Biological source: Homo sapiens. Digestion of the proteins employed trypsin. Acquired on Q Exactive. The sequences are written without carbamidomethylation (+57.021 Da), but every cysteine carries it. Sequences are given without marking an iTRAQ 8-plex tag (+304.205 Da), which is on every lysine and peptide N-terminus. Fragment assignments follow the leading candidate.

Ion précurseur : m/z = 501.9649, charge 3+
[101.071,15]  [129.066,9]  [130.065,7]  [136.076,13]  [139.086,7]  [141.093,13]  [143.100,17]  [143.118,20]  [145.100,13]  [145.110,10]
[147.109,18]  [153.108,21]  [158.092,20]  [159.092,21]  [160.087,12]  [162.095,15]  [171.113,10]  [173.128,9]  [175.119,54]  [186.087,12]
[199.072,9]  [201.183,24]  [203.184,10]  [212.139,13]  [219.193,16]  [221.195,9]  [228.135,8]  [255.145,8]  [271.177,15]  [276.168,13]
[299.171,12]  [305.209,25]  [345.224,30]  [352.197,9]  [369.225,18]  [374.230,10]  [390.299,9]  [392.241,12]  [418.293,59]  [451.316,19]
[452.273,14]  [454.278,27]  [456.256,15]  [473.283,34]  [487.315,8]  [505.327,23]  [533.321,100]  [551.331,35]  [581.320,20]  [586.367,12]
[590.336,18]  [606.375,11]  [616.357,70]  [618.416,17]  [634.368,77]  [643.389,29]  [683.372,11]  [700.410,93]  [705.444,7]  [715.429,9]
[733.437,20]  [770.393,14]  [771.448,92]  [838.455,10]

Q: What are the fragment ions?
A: 101.071: imm Q, 129.066: int AG, 143.118: int VA-CO, 158.092: y(1)-NH3, 171.113: int VA, 175.119: y(1), 186.087: int QG, 228.135: int VAG, 271.177: y(2)-NH3, 299.171: int GLQ, 345.224: y(3), 390.299: a(1), 418.293: b(1), 456.256: y(4)-NH3, 473.283: y(4), 505.327: a(2), 533.321: b(2), 586.367: y(5), 606.375: a(3), 616.357: b(3)-H2O, 634.368: b(3), 643.389: y(6), 700.410: y(7), 705.444: a(4), 715.429: b(4)-H2O, 733.437: b(4), 771.448: y(8)

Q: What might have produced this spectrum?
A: LDTVAGGLQGLR (firm)